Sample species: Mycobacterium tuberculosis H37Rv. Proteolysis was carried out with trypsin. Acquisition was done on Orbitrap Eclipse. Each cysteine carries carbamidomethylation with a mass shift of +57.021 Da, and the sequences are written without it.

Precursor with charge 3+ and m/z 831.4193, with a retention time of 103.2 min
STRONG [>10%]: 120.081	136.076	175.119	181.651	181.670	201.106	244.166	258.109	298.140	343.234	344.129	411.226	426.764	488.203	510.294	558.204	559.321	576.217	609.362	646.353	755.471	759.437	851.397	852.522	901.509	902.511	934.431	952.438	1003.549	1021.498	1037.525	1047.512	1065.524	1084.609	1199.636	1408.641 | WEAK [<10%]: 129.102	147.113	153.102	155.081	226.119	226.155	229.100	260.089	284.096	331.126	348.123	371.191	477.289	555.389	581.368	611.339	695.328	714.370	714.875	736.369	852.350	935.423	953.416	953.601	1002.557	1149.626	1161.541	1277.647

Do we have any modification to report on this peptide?
No reportable modification.

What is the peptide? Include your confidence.
ADALVEHDTLPMDMTPAELVVPK (near certain)

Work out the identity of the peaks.
y1-H2O 129.102, y1 147.113, int PM-CO 201.106, y2-H2O 226.155, int PM 229.100, y2 244.166, b3 258.109, int PAE 298.140, y3 343.234, int PMD 344.129, int DMT 348.123, b4 371.191, int PAEL 411.226, y8^2+ 426.764, y9^2+ 477.289, int PAELV 510.294, y5 555.389, int PMDMT 576.217, int PAELVV 609.362, y13^2+ 714.370, y13^2+ isotope 714.875, b7 736.369, y7 755.471, b8 851.397, y8 852.522, b9-H2O 934.431, b9 952.438, a10 1037.525, b10-H2O 1047.512, b10 1065.524, y10 1084.609, y11 1199.636, b13 1408.641

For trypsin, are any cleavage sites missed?
None were missed.

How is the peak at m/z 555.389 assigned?
At m/z 555.389: y5, corresponding to the last 5 residues (LVVPK), charge 1+.

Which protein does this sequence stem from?
ESX-5 secretion system ATPase EccB5 (eccB5, P9WNQ9), residues 484 to 506.

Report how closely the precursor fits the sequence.
m/z calculated: 831.4186. Resulting error: +0.9 ppm.